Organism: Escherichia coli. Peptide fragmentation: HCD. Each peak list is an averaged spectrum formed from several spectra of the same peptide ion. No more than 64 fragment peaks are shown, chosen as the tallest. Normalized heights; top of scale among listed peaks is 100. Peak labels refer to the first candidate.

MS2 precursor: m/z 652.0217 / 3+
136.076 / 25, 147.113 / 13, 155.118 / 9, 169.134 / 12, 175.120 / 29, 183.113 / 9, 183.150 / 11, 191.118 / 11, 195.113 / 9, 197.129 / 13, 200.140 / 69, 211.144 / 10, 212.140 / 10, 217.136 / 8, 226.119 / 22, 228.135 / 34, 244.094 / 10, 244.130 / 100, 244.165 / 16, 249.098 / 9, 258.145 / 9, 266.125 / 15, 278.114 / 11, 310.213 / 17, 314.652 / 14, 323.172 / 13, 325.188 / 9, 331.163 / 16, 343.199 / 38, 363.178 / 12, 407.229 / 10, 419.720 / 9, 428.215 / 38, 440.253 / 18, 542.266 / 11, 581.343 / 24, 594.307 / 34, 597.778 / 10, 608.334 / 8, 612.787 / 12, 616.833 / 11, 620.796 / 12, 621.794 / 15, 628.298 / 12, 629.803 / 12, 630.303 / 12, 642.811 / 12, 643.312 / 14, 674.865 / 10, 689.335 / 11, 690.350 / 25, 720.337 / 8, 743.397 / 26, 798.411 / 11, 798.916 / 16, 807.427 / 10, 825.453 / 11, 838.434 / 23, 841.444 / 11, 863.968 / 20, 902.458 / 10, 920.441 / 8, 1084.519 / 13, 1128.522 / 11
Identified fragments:
m/z 147.113: y_1+ +K
m/z 674.865: y_11++
m/z 743.397: y_12++ +H
m/z 807.427: y_13++ +Q
m/z 863.968: y_14++ +I
m/z 228.135: b_2+ +NI
m/z 258.145: y_2-H2O+
m/z 798.916: y_13-NH3++
m/z 200.140: a_2+
Assignment: NIIQHVENNRFSLLEK
Conf.: 90%
Monoisotopic mass: 1953.0432 Da; Bonds covered: 5 of 15; Source protein: Dihydroneopterin triphosphate 2'-epimerase (folX, P0AC19); Protein positions: 63-78; Species: Escherichia coli